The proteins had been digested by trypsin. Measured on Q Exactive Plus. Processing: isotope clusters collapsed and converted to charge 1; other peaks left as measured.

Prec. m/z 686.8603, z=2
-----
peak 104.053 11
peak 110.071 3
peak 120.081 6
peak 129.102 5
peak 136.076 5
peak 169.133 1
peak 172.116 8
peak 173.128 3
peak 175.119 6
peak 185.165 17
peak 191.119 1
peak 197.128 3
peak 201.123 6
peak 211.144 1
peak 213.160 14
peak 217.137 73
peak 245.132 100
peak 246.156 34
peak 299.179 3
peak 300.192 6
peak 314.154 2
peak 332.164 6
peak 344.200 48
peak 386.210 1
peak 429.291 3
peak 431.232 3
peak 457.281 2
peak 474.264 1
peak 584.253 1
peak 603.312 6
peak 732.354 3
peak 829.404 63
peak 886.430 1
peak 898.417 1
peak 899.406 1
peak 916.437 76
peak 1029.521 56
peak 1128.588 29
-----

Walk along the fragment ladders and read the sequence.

Precursor at m/z 686.8603 and 2+, hence neutral mass 1371.706 Da.

y series, read from the C-terminus, starting from water plus a proton (19.018):
y1 175.119: +156.101 = R
y2 246.156: +71.037 = A
y4 474.264: +228.108 = a gap that could be D + L/I, or E + V, or M + P
y5 603.312: +129.048 = E
y6 732.354: +129.042 = E
y7 829.404: +97.050 = P
y8 916.437: +87.033 = S
y9 1029.521: +113.084 = L/I
y10 1128.588: +99.067 = V
MH+ - last y ion: 244.13 = a gap that could be F + P, or L/I + M

The b ions, taken from the N-terminus, build up from a proton (1.007):
b2 245.132: +244.125 = a gap that could be F + P, or L/I + M
b3 344.200: +99.068 = V
b4 457.281: +113.081 = L/I

That gives (244.125 Da)VLSPEE(228.108 Da)AR; these steps do not settle the rest. I and L are not distinguished.

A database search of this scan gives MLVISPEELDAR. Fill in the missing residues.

244.125 = ML (calculated 244.125)
228.108 = LD (calculated 228.111)
The whole peptide comes to 1371.707 Da, against 1371.706 measured.

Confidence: 0.99
Annotation: Imm-M 104.053; internal IS-CO 173.128; y1+ 175.119; internal LV-CO 185.165; internal IS 201.123; internal LV 213.160; a2+ 217.137; b2+ 245.132; y2+ 246.156; internal VIS 300.192; b3+ 344.200; a4+ 429.291; b4+ 457.281; y4+ 474.264; internal PEELD 584.253; y5+ 603.312; y6+ 732.354; y7+ 829.404; y8-H2O+ 898.417; y8-NH3+ 899.406; y8+ 916.437; y9+ 1029.521; y10+ 1128.588